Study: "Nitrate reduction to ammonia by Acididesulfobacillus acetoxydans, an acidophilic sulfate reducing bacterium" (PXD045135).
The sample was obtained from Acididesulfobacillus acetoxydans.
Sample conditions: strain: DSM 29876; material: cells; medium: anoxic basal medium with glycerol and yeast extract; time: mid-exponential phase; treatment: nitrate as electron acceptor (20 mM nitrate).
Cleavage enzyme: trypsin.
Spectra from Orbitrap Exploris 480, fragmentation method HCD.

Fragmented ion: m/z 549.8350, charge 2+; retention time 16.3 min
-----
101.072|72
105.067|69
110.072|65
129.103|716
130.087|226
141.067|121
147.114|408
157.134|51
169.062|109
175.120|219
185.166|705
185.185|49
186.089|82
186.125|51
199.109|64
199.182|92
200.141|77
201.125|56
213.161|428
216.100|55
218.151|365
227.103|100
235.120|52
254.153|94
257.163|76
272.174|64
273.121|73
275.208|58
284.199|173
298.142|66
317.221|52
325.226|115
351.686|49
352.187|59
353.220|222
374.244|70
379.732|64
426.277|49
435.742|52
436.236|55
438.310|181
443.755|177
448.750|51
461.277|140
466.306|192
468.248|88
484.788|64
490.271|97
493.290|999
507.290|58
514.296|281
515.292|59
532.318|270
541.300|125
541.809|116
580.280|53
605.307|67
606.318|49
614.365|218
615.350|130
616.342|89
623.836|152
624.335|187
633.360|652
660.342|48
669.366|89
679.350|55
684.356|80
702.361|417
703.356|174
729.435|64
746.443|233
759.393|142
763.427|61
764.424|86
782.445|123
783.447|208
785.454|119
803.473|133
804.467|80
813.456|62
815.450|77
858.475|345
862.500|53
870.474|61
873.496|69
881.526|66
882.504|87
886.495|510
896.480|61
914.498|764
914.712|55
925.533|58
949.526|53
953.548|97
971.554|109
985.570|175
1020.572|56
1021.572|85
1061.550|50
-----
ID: LVT[Dehydrated]GLTASGVAK [90%]
Modifications: dehydration on T3
Precursor error: +10.0 ppm
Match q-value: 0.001
From protein: Pterin binding enzyme (DEACI_0769, A0A8S0Y358)
Position in protein: 142-153
Stretches of unproven order: none
Peak labels:
129.103,y1-H2O
130.087,y1-NH3
141.067,T[Dehydrated]G internal
147.114,y1
185.166,a2
200.141,y2-H2O
201.125,y2-NH3
213.161,b2
216.100,ASG internal
218.151,y2
254.153,T[Dehydrated]GL internal
317.221,y3
325.226,a4
353.220,b4
374.244,y4
438.310,a5
443.755,y10²⁺
461.277,y5
466.306,b5
493.290,y11²⁺
514.296,y6-H2O
515.292,y6-NH3
532.318,y6
615.350,y7-H2O
616.342,y7-NH3
633.360,y7
746.443,y8
764.424,b9-H2O
782.445,b9
785.454,y9-H2O
803.473,y9
881.526,b10
886.495,y10
985.570,y11